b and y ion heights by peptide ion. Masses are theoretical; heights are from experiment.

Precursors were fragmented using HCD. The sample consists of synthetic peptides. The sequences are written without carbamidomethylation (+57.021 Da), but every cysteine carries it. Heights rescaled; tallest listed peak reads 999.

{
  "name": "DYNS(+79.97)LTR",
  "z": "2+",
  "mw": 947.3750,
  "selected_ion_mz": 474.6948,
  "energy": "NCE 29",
  "Mz": [175.119, 276.167, 279.098, 389.251, 393.140, 417.181, 556.249, 670.292],
  "intensity": [699, 809, 529, 480, 60, 300, 529, 999],
  "ann": ["y1", "y2", "b2", "y3", "b3", "y6++", "y4", "y5"]
}

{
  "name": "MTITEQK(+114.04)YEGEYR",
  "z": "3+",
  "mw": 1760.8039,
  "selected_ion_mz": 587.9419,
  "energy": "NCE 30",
  "Mz": [175.119, 233.095, 338.182, 346.180, 447.227, 467.225, 524.246, 529.749, 576.270, 593.778, 653.289, 658.299, 704.328, 708.823, 765.365, 815.889, 816.352, 1058.490, 1186.549, 1315.591, 1416.639],
  "intensity": [160, 480, 250, 20, 60, 80, 829, 130, 60, 150, 799, 90, 40, 589, 300, 160, 999, 270, 120, 90, 80],
  "ann": ["y1", "b2", "y2", "b3", "b4", "y3", "y4", "y7++", "b5", "y8++", "y5", "y9++", "b6", "y10++", "y11++", "y12++", "y6", "y7", "y8", "y9", "y10"]
}

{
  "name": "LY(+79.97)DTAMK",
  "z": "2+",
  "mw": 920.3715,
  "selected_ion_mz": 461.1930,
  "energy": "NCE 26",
  "Mz": [147.113, 278.153, 349.190, 357.121, 450.238, 472.148, 565.265, 573.196, 644.233, 775.273, 808.295],
  "intensity": [440, 220, 100, 290, 200, 230, 539, 130, 200, 30, 999],
  "ann": ["y1", "y2", "y3", "b2", "y4", "b3", "y5", "b4", "b5", "b6", "y6"]
}

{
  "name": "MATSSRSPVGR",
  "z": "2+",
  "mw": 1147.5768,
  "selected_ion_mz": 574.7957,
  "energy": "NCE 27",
  "Mz": [175.119, 203.085, 304.133, 428.262, 473.757, 509.275, 515.294, 634.298, 721.330, 917.451, 974.472],
  "intensity": [999, 666, 222, 444, 389, 166, 721, 555, 389, 389, 888],
  "ann": ["y1", "b2", "b3", "y4", "y9++", "y10++", "y5", "b6", "b7", "b9", "b10"]
}

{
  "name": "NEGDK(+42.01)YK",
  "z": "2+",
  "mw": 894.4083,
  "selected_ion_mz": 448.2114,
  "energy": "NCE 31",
  "Mz": [147.113, 244.093, 310.176, 480.282, 595.309, 652.330, 781.373],
  "intensity": [809, 180, 490, 280, 240, 999, 110],
  "ann": ["y1", "b2", "y2", "y3", "y4", "y5", "y6"]
}

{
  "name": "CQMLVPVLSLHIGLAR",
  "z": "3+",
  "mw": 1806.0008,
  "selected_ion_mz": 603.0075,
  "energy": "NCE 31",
  "Mz": [175.119, 289.096, 333.706, 416.262, 420.137, 433.764, 490.306, 529.346, 533.221, 539.840, 588.367, 632.289, 637.901, 666.405, 694.443, 759.963, 779.489, 828.411, 866.521, 979.605, 1078.673, 1175.726],
  "intensity": [40, 350, 70, 100, 180, 30, 100, 110, 80, 40, 999, 60, 230, 170, 50, 60, 60, 10, 150, 130, 30, 200],
  "ann": ["y1", "b2", "y6++", "y4", "b3", "y8++", "y9++", "y5", "b4", "y10++", "y11++", "b5", "y12++", "y6", "y13++", "y14++", "y7", "b7", "y8", "y9", "y10", "y11"]
}